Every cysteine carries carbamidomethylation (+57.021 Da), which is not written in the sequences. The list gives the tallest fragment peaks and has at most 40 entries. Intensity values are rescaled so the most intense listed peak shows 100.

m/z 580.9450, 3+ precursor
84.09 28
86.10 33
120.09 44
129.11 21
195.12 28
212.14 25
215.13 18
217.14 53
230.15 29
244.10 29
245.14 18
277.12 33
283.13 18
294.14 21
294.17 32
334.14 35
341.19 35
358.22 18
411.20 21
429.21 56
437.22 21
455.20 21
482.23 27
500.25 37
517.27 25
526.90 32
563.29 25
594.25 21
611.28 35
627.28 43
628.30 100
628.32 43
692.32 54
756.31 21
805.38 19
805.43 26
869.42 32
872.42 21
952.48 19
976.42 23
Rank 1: KGNEAQPFLEGFEM(+15.99)K
Match probability: 99%
PTMs: oxidation on M14
Theoretical neutral mass: 1739.8189 Da
Explained intensity: 49%
Cleavages seen: 7 of 14
Residues the ladder does not order: K1-E4, P7-F8, G11-E13, M14-K15
Ions assigned: {"b(6)": 628.30, "b(4)": 429.21, "y(6)-CH4SO": 692.32, "y(5)": 627.28, "b(5)": 500.25, "internal EGF": 334.14, "b(6)-NH3": 611.28, "y(2)-NH3": 277.12, "y(7)": 869.42, "y(2)-CH4SO": 230.15, "b(5)-H2O": 482.23, "y(2)": 294.14, "b(8)": 872.42, "b(4)-H2O": 411.20, "y(6)": 756.31, "y(8)-CH4SO": 952.48, "b(3)-NH3": 283.13}

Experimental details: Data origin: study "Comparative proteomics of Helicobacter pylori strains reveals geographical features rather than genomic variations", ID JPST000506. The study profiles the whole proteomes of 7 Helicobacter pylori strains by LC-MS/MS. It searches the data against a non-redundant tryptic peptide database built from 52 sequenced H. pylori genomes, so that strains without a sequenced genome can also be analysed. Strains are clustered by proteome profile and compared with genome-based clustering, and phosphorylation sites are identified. The sample: organism: Helicobacter pylori. Enzyme: trypsin.